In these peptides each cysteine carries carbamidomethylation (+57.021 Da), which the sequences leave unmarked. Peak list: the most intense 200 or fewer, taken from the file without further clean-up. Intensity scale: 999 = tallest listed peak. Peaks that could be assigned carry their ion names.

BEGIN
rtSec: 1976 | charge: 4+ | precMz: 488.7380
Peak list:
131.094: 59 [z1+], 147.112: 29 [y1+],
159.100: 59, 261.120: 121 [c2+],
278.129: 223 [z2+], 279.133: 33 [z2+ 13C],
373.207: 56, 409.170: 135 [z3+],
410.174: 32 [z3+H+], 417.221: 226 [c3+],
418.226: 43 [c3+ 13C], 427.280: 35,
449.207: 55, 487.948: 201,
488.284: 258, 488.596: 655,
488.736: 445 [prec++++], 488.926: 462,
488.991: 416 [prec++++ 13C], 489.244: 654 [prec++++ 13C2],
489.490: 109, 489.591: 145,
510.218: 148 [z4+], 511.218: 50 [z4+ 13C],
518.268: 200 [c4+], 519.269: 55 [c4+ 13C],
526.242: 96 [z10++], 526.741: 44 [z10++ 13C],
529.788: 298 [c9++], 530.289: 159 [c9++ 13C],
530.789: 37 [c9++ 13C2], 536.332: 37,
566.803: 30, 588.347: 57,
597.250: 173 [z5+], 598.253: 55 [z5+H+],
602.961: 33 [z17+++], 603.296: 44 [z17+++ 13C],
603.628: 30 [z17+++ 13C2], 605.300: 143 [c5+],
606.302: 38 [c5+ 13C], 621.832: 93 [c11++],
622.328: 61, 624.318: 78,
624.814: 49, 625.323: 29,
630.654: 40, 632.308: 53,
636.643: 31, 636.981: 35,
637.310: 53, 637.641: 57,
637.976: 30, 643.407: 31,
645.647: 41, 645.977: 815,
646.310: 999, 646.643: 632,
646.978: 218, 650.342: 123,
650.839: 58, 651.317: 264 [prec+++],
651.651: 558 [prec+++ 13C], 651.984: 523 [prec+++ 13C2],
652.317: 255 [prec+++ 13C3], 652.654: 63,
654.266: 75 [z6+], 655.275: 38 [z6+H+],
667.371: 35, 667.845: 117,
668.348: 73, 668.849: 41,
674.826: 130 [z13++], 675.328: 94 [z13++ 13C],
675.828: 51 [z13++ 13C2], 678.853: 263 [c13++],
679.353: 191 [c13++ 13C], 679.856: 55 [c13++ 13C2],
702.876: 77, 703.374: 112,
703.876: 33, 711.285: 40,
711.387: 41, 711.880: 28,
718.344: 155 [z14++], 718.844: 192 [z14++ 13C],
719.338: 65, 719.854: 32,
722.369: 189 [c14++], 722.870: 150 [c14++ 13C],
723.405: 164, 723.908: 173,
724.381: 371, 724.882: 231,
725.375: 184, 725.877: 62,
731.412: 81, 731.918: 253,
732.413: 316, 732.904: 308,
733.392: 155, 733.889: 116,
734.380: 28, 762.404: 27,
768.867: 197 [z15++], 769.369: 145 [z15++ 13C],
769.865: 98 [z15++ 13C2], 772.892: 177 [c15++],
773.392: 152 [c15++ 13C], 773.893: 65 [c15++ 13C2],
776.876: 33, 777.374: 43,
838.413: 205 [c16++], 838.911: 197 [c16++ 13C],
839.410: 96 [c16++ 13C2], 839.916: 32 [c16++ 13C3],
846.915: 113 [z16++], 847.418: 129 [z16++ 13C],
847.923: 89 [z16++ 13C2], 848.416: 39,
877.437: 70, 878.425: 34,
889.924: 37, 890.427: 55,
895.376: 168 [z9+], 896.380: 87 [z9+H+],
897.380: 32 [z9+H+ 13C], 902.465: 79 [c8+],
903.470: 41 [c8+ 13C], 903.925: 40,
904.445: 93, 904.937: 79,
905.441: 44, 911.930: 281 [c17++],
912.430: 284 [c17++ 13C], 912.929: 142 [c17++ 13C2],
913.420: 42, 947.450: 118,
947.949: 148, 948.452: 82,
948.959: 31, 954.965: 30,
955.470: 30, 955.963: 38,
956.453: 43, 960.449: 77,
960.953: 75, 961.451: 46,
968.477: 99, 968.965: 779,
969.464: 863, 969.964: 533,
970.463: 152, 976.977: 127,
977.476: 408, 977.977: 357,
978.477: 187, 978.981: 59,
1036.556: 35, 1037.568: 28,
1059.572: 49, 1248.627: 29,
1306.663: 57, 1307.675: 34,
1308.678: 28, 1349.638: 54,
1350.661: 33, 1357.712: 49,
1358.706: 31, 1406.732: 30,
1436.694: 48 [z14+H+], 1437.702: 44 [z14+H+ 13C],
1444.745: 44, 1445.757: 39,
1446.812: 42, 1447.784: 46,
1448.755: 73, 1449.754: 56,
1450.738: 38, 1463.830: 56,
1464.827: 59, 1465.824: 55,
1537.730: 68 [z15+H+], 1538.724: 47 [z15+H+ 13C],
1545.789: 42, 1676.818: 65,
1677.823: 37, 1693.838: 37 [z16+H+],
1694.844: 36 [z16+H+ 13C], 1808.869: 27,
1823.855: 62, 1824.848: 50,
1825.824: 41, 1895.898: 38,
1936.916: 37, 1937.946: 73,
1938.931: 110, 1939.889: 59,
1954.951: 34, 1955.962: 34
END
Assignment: ENRTSTPVRSPGGSTMM(+15.99)K
Conf.: very high
Modifications: oxidation on M17
Chemical formula: C77H134N26O29S2
Precursor mass error: -1.2 ppm

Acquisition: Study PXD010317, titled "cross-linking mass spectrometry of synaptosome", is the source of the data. Organism: Mus musculus. Cleavage enzyme: trypsin. Recorded with ETD fragmentation (instrument: LTQ Orbitrap Elite).